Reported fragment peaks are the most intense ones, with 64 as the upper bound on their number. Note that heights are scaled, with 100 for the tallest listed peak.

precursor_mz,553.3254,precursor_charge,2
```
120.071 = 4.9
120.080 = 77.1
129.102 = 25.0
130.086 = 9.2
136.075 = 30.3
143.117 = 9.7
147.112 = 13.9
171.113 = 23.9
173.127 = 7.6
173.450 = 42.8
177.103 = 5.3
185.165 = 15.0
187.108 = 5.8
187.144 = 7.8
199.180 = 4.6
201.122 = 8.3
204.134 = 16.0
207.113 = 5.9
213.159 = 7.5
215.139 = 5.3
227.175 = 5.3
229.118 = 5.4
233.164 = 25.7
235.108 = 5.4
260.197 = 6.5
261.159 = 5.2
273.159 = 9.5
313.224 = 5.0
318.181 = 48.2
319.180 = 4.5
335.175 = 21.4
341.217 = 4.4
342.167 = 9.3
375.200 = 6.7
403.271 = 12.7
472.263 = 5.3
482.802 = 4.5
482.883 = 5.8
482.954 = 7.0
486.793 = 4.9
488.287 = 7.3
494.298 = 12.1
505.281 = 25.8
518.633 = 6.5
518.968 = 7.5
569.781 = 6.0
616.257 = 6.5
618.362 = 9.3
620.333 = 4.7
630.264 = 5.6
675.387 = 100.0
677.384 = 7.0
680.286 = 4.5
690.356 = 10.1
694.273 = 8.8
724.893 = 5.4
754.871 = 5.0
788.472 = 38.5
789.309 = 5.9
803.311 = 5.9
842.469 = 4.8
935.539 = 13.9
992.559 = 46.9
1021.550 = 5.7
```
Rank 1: IGFIGIGIMGK, probability 98%
Chemical formula: C52H88N12O12S
Calculated monoisotopic mass: 1104.6365 Da
Observed mass: 1104.636 Da
Residues whose order the peaks leave open: G7-I8
What each peak is: 120.080 is imm F; 129.102 is y_1-H2O; 130.086 is y_1-NH3; 143.117 is a_2; 147.112 is y_1; 171.113 is b_2; 187.108 is y_2-NH3; 204.134 is y_2; 233.164 is int FI-CO; 261.159 is int FI; 318.181 is b_3; 335.175 is y_3; 341.217 is int IGIG; 375.200 is int GFIG; 488.287 is b_5; 505.281 is y_5; 618.362 is y_6; 675.387 is y_7; 788.472 is y_8; 935.539 is y_9; 992.559 is y_10

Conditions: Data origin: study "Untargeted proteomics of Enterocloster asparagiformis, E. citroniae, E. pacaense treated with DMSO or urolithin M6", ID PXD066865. Recorded for this sample: material: cell lysate; treatment: vehicle (DMSO); time: 4 h. Cleaved with trypsin. The mass spectrometer was Orbitrap Fusion.